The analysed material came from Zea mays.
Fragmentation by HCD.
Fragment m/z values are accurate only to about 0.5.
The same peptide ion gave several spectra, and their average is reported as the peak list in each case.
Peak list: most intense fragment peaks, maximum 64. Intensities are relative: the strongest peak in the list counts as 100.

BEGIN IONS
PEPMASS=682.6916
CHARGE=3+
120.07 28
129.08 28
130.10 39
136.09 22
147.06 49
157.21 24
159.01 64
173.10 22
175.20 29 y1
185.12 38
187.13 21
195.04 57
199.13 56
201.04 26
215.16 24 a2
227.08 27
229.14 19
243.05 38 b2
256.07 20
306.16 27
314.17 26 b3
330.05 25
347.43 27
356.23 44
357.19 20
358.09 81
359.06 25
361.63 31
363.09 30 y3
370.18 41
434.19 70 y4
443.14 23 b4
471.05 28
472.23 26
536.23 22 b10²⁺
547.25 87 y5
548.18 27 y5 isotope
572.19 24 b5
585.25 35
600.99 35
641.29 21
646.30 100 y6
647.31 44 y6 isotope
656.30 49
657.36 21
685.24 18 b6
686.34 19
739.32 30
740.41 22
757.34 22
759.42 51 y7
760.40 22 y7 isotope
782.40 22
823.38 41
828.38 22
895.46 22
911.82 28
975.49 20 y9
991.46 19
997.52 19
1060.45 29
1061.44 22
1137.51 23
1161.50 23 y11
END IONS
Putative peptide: IEAEELSLDASEIVIASTR
Chance of being right: 99%
Modified residues: none
Molecular formula: C87H148N22O34
Monoisotopic mass: 2045.0528 Da
Share of listed intensity explained: 32%
Stretches of unproven order: I1-E2, S7-L8, D9-A10, S11-E12, S17-T18